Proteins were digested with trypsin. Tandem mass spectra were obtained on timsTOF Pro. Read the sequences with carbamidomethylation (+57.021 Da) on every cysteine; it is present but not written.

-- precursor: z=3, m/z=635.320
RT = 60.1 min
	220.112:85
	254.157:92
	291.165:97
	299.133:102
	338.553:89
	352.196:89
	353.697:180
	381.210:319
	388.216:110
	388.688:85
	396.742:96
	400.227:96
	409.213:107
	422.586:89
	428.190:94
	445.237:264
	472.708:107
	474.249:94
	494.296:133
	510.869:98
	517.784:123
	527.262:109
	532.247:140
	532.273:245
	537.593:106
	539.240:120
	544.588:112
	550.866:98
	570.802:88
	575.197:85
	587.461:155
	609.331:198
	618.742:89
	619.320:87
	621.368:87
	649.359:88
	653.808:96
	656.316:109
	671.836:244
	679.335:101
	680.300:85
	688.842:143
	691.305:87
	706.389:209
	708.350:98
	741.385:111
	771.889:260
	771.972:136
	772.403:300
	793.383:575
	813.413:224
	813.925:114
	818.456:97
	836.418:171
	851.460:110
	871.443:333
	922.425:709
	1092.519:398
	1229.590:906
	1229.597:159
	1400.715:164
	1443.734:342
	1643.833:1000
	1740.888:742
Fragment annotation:
291.165	y(3)+
299.133	internal-SGPG
352.196	internal-TIH
388.216	y(4)+
388.688	y(9)-NH3++
445.237	y(5)+
532.273	y(6)+
671.836	y(14)++
679.335	y(7)+
771.889	y(16)++
793.383	y(9)+
813.413	y(17)-H2O++
813.925	y(17)-NH3++
922.425	y(10)+
1092.519	y(12)+
1229.590	y(13)+
1443.734	y(15)+
1643.833	y(17)+
1740.888	y(18)+
Sequence: YPTVTIHGIEGGFSGPGSK (prob. 99%)
Molecular formula: C86H130N22O27
Theoretical neutral mass: 1902.9476 Da
Intensity explained: 53%
Bonds covered: 14 of 18
Precursor neutral mass: 1902.938 Da